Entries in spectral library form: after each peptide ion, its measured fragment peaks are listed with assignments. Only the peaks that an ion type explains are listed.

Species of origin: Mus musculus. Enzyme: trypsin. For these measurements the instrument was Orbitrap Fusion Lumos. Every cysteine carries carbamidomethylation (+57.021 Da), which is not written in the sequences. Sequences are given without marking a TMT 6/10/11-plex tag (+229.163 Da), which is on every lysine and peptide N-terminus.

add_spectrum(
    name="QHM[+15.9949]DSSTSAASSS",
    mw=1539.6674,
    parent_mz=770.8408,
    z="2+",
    peaks={
    159.0759: (13, "SA internal"),
    175.0708: (22, "y2-H2O"),
    193.0813: (15, "y2"),
    230.1128: (7, "SAA internal"),
    230.1698: (8, "intact tag"),
    262.1029: (7, "y3-H2O"),
    330.2330: (6, "a1"),
    358.2283: (24, "b1"),
    467.2922: (21, "a2"),
    495.2868: (44, "b2"),
    507.7283: (48, "b7-H2O^2"),
    516.7338: (17, "b7^2"),
    560.2501: (14, "b8^2"),
    578.3235: (8, "b3-CH4SO"),
    586.7628: (47, "b9-H2O^2"),
    595.7681: (9, "b9^2"),
    642.3209: (7, "b3"),
    693.3508: (25, "b4-CH4SO"),
    757.3491: (17, "b4"),
    780.3828: (11, "b5-CH4SO"),
    844.3809: (89, "b5"),
    867.4143: (10, "b6-CH4SO"),
    913.4020: (57, "b6-H2O"),
    931.4125: (40, "b6"),
    1055.4941: (8, "b8-CH4SO"),
    1101.4810: (100, "b8-H2O"),
    1190.5291: (7, "b9"),
    1197.5637: (7, "b10-CH4SO")
}
)
Certainty: 99%